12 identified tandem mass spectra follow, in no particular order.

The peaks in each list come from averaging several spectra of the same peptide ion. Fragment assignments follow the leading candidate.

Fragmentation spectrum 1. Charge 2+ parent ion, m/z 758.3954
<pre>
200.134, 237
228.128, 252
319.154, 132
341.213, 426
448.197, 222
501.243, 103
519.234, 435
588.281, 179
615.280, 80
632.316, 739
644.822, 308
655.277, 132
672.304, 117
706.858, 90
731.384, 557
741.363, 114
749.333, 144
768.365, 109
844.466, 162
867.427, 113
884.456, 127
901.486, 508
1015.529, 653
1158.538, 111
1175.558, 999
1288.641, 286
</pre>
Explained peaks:
mz,ion
200.13,a2
228.13,b2
319.15,y3
341.21,b3
448.20,y4
501.24,b4
519.23,y5
588.28,y11^2
615.28,b5
632.32,y6
644.82,y12^2
655.28,b6-NH3
672.30,b6
731.38,y7
768.37,b7-NH3
844.47,y8
867.43,b8-NH3
884.46,b8
901.49,y9
1015.53,y10
1158.54,y11-NH3
1175.56,y11
1288.64,y12
Candidate: NLIC[Carbamidomethyl]NGLVLAEDGK
How sure: 0.99
Formula: C64H110N18O22S
Explained intensity: 95%

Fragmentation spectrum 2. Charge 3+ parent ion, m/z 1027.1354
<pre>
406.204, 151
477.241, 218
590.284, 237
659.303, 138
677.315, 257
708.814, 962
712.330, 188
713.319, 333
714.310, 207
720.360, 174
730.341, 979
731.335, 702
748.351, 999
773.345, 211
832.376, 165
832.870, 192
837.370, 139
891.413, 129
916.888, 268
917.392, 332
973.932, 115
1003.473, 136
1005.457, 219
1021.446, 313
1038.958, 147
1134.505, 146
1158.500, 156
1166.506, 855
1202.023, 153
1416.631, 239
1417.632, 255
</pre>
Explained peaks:
mz,ion
406.20,y3
477.24,y4
590.28,b5
659.30,b6-H2O
677.32,b6
708.81,y13^2
720.36,a7
730.34,b7-H2O
731.34,b7-NH3
748.35,b7
891.41,y8
916.89,y16^2
917.39,y16^2 13C
1003.47,b10
1005.46,y9
1021.45,prec-NH3^3
1038.96,y18^2
1134.51,b11
1166.51,y21^2
1202.02,y22^2
1416.63,y13
1417.63,y26-H2O^2
Candidate: NIFNTSAPGTMIC[Carbamidomethyl]QQPANENGDLEAC[Carbamidomethyl]VK
How sure: 0.90
Formula: C127H203N37O46S3
Explained intensity: 82%
Organism: Zea mays

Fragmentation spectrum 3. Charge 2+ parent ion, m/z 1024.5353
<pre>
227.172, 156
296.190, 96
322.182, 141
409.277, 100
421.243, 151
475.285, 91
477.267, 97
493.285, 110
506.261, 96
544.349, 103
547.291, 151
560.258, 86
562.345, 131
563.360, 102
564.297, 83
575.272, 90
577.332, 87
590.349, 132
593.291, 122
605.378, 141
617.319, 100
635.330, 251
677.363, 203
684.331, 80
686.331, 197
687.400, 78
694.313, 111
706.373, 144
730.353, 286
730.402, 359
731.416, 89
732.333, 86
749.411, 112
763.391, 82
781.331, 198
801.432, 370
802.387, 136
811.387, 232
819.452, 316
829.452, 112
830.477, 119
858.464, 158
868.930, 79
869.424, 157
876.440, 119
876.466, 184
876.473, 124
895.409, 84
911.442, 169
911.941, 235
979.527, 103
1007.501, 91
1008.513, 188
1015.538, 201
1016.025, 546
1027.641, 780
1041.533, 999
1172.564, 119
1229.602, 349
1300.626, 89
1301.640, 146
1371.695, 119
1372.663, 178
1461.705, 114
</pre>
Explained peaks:
mz,ion
227.17,b2
296.19,b3-H2O
322.18,y2
409.28,b4-H2O
421.24,y3
477.27,ISLY internal
562.35,a5
590.35,b5
605.38,y5
677.36,b6
686.33,y13^2
730.40,b7-H2O
731.42,b7-H2O 13C
801.43,b8-H2O
802.39,y15-H2O^2
811.39,y15^2
819.45,b8
829.45,y7
858.46,b9-H2O
876.47,b9
911.44,y17^2
911.94,y17^2 13C
979.53,a10
1007.50,b10
1015.54,prec-H2O^2
1016.03,prec-NH3^2
1041.53,y9
1172.56,y10
1229.60,y11
1300.63,y12
1371.70,y13
Candidate: LISLYSAAGMPDHSLAVFR
How sure: 0.99
Formula: C93H146N24O26S
Explained intensity: 57%

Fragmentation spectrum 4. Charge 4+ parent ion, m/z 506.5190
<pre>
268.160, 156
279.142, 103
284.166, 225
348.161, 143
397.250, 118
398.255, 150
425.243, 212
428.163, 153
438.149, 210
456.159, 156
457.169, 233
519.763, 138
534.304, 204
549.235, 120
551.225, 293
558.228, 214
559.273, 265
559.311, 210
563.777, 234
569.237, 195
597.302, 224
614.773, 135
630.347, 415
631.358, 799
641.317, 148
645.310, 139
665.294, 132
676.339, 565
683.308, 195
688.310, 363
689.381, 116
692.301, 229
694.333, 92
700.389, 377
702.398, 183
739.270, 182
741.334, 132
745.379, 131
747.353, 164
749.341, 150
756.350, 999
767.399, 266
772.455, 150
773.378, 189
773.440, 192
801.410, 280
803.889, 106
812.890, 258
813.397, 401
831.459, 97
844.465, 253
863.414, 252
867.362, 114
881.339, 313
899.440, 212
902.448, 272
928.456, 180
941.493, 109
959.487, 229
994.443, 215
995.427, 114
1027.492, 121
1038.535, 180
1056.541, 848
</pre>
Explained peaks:
mz,ion
284.17,y2
397.25,y3
456.16,C[Carbamidomethyl]ASH internal
519.76,y10-H2O^2
534.30,y4
597.30,y11^2
631.36,y5
676.34,y13^2
702.40,y6
747.35,y14-H2O^2
756.35,y14^2
773.44,y7
803.89,y15-H2O^2
812.89,y15^2
813.40,y15^2 13C
844.47,y8
863.41,y16^2
941.49,y9-H2O
959.49,y9
1038.54,y10-H2O
1056.54,y10
Candidate: LLATLC[Carbamidomethyl]ASHPDAAAPHLHK
How sure: 0.99
Formula: C89H143N27O25S
Explained intensity: 44%

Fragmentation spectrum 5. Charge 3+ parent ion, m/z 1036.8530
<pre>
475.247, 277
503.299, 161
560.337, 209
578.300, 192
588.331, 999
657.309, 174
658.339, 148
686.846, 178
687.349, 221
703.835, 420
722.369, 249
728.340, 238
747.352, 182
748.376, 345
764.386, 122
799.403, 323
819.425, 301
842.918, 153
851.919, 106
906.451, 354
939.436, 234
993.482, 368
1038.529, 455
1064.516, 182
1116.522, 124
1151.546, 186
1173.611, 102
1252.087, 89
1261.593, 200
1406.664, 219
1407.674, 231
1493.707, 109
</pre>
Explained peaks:
mz,ion
475.25,b4
560.34,a5
588.33,b5
703.84,y15^2
747.35,y16^2
748.38,y7
819.43,y8
906.45,y9
993.48,y10
1064.52,y11
1151.55,y12
1173.61,b11
1252.09,y28-H2O^2
1406.66,y15
1407.67,y15 13C
1493.71,y16
Candidate: PLTYIPQSSSVAAGATASPASSASSASSASLQR
How sure: 0.90
Formula: C130H214N38O50
Explained intensity: 58%

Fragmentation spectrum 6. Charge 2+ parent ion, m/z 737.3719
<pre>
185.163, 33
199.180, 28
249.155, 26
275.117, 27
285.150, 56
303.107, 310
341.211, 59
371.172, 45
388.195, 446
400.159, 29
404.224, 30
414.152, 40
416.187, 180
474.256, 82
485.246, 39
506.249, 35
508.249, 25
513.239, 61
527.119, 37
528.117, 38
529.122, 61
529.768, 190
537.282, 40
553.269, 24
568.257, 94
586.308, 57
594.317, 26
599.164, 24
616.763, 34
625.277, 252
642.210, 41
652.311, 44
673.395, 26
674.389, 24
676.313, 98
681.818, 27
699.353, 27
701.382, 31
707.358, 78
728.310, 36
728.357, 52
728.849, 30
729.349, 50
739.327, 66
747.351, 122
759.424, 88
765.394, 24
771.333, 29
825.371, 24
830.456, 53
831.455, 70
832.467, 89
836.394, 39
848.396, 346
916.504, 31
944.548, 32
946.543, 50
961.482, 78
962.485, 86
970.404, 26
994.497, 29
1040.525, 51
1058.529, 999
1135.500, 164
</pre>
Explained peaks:
mz,ion
285.15,GNI internal
303.11,b3
388.20,a4
416.19,b4
474.26,y4
485.25,a5
513.24,b5
529.77,y10^2
586.31,y11^2
676.31,y6
728.36,prec-H2O^2
728.85,prec-NH3^2
729.35,prec-NH3^2 13C
747.35,y7
848.40,y8
961.48,y9
962.49,y9 13C
1040.53,y10-H2O
1058.53,y10
Candidate: MGNIPLTASDGEIR
How sure: 0.99
Formula: C61H104N18O22S
Explained intensity: 61%

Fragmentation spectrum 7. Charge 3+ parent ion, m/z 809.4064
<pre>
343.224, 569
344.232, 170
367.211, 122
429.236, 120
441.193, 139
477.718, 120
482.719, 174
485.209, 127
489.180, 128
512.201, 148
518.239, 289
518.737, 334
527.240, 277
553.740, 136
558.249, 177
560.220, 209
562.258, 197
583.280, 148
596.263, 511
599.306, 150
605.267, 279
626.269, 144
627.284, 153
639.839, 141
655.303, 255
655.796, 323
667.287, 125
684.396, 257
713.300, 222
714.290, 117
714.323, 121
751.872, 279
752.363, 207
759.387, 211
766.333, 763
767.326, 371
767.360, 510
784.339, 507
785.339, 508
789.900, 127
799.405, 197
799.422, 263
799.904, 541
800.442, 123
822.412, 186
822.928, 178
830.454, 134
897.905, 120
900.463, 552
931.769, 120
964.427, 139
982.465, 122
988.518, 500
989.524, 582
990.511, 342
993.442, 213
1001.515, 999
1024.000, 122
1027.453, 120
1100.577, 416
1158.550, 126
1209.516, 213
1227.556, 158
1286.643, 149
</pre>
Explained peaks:
mz,ion
343.22,y3
344.23,y3 13C
626.27,b6
684.40,y7
713.30,b7
766.33,b8-H2O
767.33,b8-H2O 13C
784.34,b8
785.34,b8 13C
799.42,y8
900.46,y9
964.43,b10-H2O
1001.52,y10
1100.58,y11
1209.52,b13-H2O
Candidate: NPVAEDSAPTASSVVTTDGNAVPVK
How sure: 0.90
Formula: C102H168N28O40
Explained intensity: 37%

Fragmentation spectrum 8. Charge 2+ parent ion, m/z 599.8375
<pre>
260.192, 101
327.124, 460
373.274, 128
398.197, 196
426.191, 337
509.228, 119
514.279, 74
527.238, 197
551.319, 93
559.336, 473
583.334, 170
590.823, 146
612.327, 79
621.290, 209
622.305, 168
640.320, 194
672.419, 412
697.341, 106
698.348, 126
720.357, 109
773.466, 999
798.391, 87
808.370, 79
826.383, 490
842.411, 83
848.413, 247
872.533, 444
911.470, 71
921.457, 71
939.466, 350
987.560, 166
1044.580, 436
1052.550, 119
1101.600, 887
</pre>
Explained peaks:
mz,ion
260.19,y2
327.12,b4
373.27,y3
398.20,a5
426.19,b5
509.23,b6-H2O
514.28,y10-NH3^2
527.24,b6
559.34,y5
590.82,prec-H2O^2
612.33,a7
622.31,b7-H2O
640.32,b7
672.42,y6
697.34,b8
773.47,y7
798.39,a9
808.37,b9-H2O
826.38,b9
872.53,y8
911.47,a10
921.46,b10-H2O
939.47,b10
987.56,y9
1044.58,y10
1052.55,b11
1101.60,y11
Candidate: PGGDVTLGELLK
How sure: 0.99
Formula: C53H91N13O18
Explained intensity: 88%
Organism: Zea mays

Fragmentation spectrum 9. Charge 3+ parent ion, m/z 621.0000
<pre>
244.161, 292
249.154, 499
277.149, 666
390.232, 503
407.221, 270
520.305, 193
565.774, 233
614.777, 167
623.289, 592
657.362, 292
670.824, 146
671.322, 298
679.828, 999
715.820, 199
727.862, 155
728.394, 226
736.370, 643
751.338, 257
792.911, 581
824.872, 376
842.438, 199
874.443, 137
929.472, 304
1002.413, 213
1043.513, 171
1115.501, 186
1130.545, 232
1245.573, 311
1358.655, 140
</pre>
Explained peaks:
mz,ion
244.16,y2
249.15,a2
277.15,b2
390.23,b3
407.22,y3
520.31,y4
565.77,y10^2
614.78,y11-NH3^2
623.29,y11^2
657.36,y5
670.82,y12-H2O^2
679.83,y12^2
728.39,y6
736.37,y13^2
792.91,y14^2
842.44,y7
874.44,y15^2
929.47,y8
1043.51,y9
1130.55,y10
1245.57,y11
1358.66,y12
Candidate: LYLILDSNSNAHLYPK
How sure: 0.99
Formula: C86H133N21O25
Explained intensity: 82%

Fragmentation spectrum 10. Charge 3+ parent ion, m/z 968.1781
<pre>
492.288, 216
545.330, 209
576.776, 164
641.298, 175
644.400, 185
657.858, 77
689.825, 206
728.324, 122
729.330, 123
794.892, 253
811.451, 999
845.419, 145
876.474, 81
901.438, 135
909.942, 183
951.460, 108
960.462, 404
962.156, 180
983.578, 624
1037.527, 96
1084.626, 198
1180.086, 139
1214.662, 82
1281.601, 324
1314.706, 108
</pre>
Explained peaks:
mz,ion
492.29,y9^2
545.33,y5
576.78,b11^2
641.30,b12^2
644.40,y6
657.86,y12^2
689.83,b13^2
728.32,b7
794.89,b15^2
811.45,y15^2
845.42,b16^2
901.44,b17-NH3^2
909.94,b17^2
951.46,b18-H2O^2
960.46,b18^2
962.16,prec-H2O^3
983.58,y9
1037.53,b10
1084.63,y10
1281.60,b12
1314.71,y12
Candidate: LTGHN[Deamidated]GFPVLDEPPITETPELVGLVTR
How sure: 0.90
Formula: C131H208N32O42
Explained intensity: 92%

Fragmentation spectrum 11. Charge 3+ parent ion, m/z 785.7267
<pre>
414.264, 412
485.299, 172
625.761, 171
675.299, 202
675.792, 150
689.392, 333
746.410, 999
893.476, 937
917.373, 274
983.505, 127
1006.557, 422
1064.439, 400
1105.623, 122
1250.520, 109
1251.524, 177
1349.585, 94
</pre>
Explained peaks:
mz,ion
414.26,y4
485.30,y5
689.39,y7
746.41,y8
893.48,y9
917.37,b9
1006.56,y10
1064.44,b10
1105.62,y11
1250.52,b11
1349.59,b12
Candidate: LQAESDSGEFWVLFGGFAPIGK
How sure: 0.90
Formula: C111H159N25O32
Explained intensity: 84%

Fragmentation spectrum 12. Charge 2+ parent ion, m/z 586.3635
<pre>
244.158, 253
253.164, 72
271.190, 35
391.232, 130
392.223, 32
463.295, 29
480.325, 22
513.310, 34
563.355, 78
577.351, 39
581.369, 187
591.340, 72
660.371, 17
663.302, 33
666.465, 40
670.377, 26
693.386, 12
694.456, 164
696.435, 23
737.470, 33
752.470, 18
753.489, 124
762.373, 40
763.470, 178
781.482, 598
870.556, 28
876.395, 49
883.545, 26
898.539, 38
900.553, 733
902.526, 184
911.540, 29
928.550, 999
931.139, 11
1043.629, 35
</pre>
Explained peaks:
mz,ion
244.16,y2
253.16,b2-NH3
391.23,y3
463.30,b4-NH3
480.33,b4
513.31,b9^2
563.36,b5-H2O
577.35,prec-H2O^2
581.37,b5
591.34,y5
666.47,a6
694.46,b6
753.49,a7
763.47,b7-H2O
781.48,b7
900.55,a8
902.53,y8
911.54,b8-NH3
928.55,b8
Candidate: LRPLTLSFPK
How sure: 0.99
Formula: C56H94N14O13
Explained intensity: 90%

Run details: The sample was prepared from Zea mays. Dissociation method: CID.